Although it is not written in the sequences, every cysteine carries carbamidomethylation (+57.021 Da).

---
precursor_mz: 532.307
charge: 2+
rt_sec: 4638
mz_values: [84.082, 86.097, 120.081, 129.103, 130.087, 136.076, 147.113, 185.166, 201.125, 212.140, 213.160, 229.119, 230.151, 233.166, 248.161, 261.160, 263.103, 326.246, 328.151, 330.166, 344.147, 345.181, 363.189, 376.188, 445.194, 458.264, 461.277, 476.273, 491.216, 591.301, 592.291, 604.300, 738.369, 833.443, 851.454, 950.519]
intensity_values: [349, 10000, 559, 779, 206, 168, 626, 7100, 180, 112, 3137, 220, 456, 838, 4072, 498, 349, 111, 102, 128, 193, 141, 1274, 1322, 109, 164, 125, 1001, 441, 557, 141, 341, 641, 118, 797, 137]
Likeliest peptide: IVLFDLN(deam)TK
Probability: 99%
PTMs: deamidation on N7
Calculated mass: 1062.5961 Da
Intensity explained: 97%
Bonds covered: 8 of 8
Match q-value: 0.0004
Source protein: Hydrazine synthase subunit alpha (kuste2861, Q1Q0T2)
Location: 86-94
Observed mass: 1062.599 Da
Residues the ladder does not order: none
Peak labels: immonium K-NH3 84.082 | immonium L/I 86.097 | immonium F 120.081 | y1-H2O 129.103 | y1-NH3 130.087 | y1 147.113 | a2 185.166 | internal-DL-CO 201.125 | b2 213.160 | internal-DL 229.119 | y2-H2O 230.151 | internal-LF-CO 233.166 | y2 248.161 | internal-LF 261.160 | internal-FD 263.103 | b3 326.246 | internal-LN(deam)T 330.166 | internal-DLN(deam) 344.147 | y3-H2O 345.181 | y3 363.189 | internal-LFD 376.188 | internal-DLN(deam)T 445.194 | y4-H2O 458.264 | y4 476.273 | internal-FDLN(deam) 491.216 | y5 591.301 | y6 738.369 | y7-H2O 833.443 | y7 851.454 | y8 950.519

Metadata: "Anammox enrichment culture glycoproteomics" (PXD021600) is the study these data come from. Species listed for the study: Candidatus Kuenenia stuttgartensis and Candidatus Brocadia sapporoensis. Bead-beating lysis, TCA precipitation, reduction/alkylation, trypsin digestion, HLB desalting, optional ZIC glycopeptide enrichment or in-gel digestion; nanoLC C18 on Q Exactive Plus, DDA top10 (MS2 17K or 140K resolution). Experimental condition: material: enrichment culture biomass. The sample was digested using trypsin. Precursors were fragmented using HCD.